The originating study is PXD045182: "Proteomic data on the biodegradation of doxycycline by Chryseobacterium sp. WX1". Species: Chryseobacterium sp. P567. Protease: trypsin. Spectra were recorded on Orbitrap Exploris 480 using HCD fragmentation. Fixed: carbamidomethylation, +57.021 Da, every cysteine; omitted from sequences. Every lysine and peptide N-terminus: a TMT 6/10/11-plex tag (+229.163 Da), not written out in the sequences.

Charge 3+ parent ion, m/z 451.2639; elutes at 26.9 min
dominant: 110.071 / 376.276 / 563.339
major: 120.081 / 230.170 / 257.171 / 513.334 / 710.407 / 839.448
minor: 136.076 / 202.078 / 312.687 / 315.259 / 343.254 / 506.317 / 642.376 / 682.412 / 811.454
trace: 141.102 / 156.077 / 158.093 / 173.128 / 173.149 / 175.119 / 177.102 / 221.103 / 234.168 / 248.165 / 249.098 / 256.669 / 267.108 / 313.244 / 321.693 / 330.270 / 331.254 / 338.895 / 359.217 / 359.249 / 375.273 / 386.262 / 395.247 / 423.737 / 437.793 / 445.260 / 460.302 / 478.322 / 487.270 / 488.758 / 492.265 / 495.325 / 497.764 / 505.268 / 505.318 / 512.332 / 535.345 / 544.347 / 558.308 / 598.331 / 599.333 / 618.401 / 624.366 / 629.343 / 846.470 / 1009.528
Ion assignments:
y1	376.276
y2	513.334
y2^2	257.171
y3	642.376
y3^2	321.693
y5	846.470
y5^2	423.737
y6	1009.528
y6^2	505.268
b1	343.254
b2	506.317
b3	563.339
b4	710.407
b5	839.448
b6^2	488.758
y1-NH3	359.249
y2-H2O	495.325
y3-H2O	624.366
y3-H2O^2	312.687
a1	315.259
a2	478.322
a3	535.345
a4	682.412
a5	811.454
p-H2O^3	445.260
internal EH-H2O	249.098
internal EH	267.108
H immonium	110.071
F immonium	120.081
Y immonium	136.076
whole tag	230.170
Suggested sequence: IYGFEHK
Est. probability: 0.98
Not ruled out: none
PTMs: only the fixed ones; Molecular formula: C59[13C]8H100N12[15N]2O15; Mass error: -0.2 ppm; Share of listed intensity explained: 86%; Bond coverage: 6 of 6; Source protein: DUF721 domain-containing protein (EU348_02890, A0A411DIG6); Stretches of unproven order: none